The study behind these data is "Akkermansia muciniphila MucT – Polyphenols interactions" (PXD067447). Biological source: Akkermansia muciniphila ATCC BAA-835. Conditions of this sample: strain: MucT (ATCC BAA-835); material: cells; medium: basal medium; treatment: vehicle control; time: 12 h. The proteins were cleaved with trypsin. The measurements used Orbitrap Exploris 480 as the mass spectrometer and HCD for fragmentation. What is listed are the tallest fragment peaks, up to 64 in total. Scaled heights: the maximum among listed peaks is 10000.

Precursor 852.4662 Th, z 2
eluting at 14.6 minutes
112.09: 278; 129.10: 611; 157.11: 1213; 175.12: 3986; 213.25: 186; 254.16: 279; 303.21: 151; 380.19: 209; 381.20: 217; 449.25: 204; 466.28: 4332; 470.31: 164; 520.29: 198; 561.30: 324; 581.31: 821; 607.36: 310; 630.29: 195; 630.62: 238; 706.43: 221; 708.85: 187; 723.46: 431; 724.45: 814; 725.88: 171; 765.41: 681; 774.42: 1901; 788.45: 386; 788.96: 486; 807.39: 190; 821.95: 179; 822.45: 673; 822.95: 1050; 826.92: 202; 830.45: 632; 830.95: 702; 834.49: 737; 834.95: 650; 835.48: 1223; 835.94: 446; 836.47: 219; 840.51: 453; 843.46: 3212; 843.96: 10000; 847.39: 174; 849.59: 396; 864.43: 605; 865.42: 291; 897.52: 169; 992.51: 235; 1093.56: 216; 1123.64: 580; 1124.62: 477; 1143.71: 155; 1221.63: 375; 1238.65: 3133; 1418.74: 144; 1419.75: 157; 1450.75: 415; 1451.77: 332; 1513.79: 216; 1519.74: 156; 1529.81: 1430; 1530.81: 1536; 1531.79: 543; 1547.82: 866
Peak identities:
| m/z | ion |
|---|---|
| 175.12 | y1+ +R |
| 303.21 | y2+ +K |
| 466.28 | y3+ +Y |
| 581.31 | y4+ +D |
| 807.39 | y6+ +PE |
| 864.43 | y7+ +G |
| 992.51 | y8+ +K |
| 1093.56 | y9+ +T |
| 1450.75 | y12+ +PIF |
| 725.88 | y12++ |
| 1547.82 | y13+ +P |
| 774.42 | y13++ |
| 254.16 | b2+ +RP |
| 840.51 | b7+ |
| 897.52 | b8+ +G |
| 1123.64 | b10+ +PE |
| 1238.65 | b11+ +D |
| 1529.81 | b13+ +YK |
| 765.41 | b13++ |
| 157.11 | y1-H2O+ |
| 449.25 | y3-NH3+ |
| 847.39 | y7-NH3+ |
| 1530.81 | y13-NH3+ |
| 1221.63 | b11-NH3+ |
| 843.46 | prec-H2O++ |
| 843.96 | prec-NH3++ |
| 112.09 | immonium R-NH3 |
Best candidate: RPPIFTKGPEDYKR
Conf.: secure
Modified residues: none
Chemical formula: C78H122N22O21
Monoisotopic mass: 1702.9155 Da
Cleavages seen: 10 of 13
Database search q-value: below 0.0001
Protein match: Glycosyl hydrolase family 109 protein 1 (Amuc_0017, B2UL75)
Precursor neutral mass: 1702.918 Da
Residues the ladder does not order: P3-F5, P9-E10